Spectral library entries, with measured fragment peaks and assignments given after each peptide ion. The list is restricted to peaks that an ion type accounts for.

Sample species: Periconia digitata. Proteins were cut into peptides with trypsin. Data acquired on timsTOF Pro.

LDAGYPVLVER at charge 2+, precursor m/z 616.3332
201.122 = 3 <a2>; 403.225 = 3 <y3>; 407.155 = 7 <int. DAGY>; 492.241 = 4 <a5>; 502.228 = 4 <b5-H2O>;
516.309 = 4 <y4>; 520.238 = 5 <b5>; 712.430 = 100 <y6>; 875.498 = 11 <y7>; 932.516 = 13 <y8>;
1003.549 = 13 <y9>; 1118.570 = 7 <y10>
Certainty: 99%

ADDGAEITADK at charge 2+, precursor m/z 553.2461
434.219 = 15 <y4>; 547.308 = 18 <y5>; 676.345 = 72 <y6>; 747.379 = 20 <y7>; 804.402 = 49 <y8>;
919.431 = 100 <y9>; 1034.450 = 15 <y10>
Certainty: 99%